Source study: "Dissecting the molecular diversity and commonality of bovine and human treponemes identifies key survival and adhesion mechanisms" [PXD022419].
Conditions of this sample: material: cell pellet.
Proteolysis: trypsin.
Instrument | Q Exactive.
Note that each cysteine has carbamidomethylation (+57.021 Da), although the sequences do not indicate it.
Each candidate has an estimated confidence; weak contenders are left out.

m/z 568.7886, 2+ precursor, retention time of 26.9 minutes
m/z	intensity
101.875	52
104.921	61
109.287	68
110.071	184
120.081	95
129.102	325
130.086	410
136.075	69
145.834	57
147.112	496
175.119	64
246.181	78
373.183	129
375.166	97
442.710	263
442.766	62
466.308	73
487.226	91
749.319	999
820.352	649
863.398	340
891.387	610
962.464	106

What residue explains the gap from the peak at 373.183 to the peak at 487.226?
Observed difference: 114.043. Matching residue: asparagine (N). Residue mass: 114.043.

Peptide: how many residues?
Its length is 10 residues.

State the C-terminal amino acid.
K, lysine.

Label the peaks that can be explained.
120.08,immonium F
129.10,y1-H2O
130.09,y1-NH3
147.11,y1
246.18,y2
373.18,b3
375.17,b6²⁺
487.23,b4
749.32,b6
820.35,b7
863.40,a8
891.39,b8
962.46,y9-H2O

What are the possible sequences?
RTDNFDAAVK, firm

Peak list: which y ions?
y1 and y2.

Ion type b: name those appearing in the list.
b3, b4, b6, b7 and b8.

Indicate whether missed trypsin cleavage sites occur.
1, namely after R1.

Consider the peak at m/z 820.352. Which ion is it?
m/z 820.352: b7, the first 7 residues (RTDNFDA), charge 1+.